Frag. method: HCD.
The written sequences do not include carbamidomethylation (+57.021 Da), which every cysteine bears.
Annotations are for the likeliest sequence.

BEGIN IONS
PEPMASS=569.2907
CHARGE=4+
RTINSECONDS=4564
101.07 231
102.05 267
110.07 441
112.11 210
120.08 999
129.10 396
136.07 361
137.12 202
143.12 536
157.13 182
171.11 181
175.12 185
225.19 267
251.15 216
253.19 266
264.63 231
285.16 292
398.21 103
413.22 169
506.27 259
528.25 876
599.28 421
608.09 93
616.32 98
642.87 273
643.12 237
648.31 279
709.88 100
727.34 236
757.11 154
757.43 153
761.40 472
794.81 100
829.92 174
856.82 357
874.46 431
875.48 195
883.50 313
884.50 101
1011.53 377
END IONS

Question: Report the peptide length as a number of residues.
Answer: Peptide length = 18 residues.

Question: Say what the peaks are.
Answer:
| m/z | ion |
|---|---|
| 120.08 | imm(F) |
| 528.25 | b4 |
| 761.40 | y6 |
| 110.07 | imm(H) |
| 599.28 | b5 |
| 1011.53 | y8 |
| 285.16 | b2 |
| 648.31 | y5 |
| 102.05 | imm(E) |
| 506.27 | y8(2+) |
| 727.34 | b6 |
| 101.07 | imm(Q) |
| 264.63 | b4(2+) |
| 251.15 | int LH |
| 175.12 | y1 |
| 829.92 | y13-17(2+) |
| 413.22 | b3 |
| 398.21 | int FLH |
| 709.88 | y11(2+) |

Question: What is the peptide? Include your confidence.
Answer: RQQDAQEFFLHLINMVER
Certainty: 0.99
Runners-up: none close